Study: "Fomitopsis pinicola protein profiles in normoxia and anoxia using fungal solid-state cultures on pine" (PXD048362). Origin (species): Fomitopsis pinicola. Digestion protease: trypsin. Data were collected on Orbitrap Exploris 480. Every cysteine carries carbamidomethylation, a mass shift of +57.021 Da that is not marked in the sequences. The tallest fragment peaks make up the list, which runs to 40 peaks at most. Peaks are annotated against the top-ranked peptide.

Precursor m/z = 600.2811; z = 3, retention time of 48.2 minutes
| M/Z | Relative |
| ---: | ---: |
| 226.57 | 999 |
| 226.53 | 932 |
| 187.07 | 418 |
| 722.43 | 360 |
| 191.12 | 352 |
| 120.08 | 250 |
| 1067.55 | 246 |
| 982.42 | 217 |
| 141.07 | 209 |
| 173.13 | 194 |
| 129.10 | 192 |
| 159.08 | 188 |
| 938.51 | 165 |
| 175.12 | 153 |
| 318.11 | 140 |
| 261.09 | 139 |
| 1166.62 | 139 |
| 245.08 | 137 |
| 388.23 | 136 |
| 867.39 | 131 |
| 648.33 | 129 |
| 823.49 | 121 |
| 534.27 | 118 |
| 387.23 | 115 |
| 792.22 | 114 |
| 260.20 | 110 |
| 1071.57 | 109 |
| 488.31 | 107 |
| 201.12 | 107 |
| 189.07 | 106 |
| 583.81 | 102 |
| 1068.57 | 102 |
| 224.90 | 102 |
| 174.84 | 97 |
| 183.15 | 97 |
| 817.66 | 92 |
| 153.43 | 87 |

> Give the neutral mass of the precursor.
Neutral mass: 1797.821 Da; formula: (m/z − 1.00728) × 3.

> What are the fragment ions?
a2 = 159.08, y1 = 175.12, b2 = 187.07, EGM internal = 318.11, y4 = 488.31, y9 2+ = 534.27, y10 2+ = 583.81, y11 2+ = 648.33, y6 = 722.43, y7 = 823.49, y8 = 938.51, y9 = 1067.55, y10 = 1166.62

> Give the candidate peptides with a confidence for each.
ADEGMEVEDTPHSLLR 99%

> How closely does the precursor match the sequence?
Compared with the calculated m/z (600.2807), the error amounts to +0.6 ppm.

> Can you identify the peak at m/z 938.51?
The identity of the m/z 938.51 peak is y8: the last 8 residues (DTPHSLLR), charge 1+.